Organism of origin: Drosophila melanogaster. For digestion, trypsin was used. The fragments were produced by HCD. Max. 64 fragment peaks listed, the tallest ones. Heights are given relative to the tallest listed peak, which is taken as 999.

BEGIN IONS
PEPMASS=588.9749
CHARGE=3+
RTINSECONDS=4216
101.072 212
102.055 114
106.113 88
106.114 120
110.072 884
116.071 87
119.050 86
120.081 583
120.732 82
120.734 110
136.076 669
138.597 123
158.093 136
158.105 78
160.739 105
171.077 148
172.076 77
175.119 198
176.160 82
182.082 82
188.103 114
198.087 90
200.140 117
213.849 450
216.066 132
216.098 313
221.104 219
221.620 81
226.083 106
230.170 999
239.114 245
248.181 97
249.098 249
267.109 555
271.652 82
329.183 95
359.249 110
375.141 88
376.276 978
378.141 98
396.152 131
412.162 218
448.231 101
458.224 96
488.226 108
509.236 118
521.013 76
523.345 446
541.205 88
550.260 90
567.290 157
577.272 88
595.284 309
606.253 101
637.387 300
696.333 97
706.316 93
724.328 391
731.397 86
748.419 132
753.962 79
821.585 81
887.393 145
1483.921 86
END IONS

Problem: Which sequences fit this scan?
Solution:
1. TNLEHEYIQNFK(+229.16) (99%)

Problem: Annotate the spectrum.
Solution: 101.072 Imm-Q | 102.055 Imm-E | 110.072 Imm-H | 120.081 Imm-F | 136.076 Imm-Y | 188.103 a2 | 198.087 b2-H2O | 216.098 b2 | 230.170 tag ion | 239.114 internal EH-CO | 249.098 internal EH-H2O | 267.109 internal EH | 329.183 b3 | 359.249 y1-NH3 | 376.276 y1 | 378.141 internal EHE-H2O | 396.152 internal EHE | 458.224 b4 | 509.236 internal LEHE | 523.345 y2 | 567.290 a5 | 577.272 b5-H2O | 595.284 b5 | 637.387 y3 | 696.333 a6 | 706.316 b6-H2O | 724.328 b6 | 748.419 y4-NH3 | 887.393 b7

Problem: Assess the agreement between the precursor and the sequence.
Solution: Compared with the calculated m/z (588.9755), the error amounts to -0.9 ppm.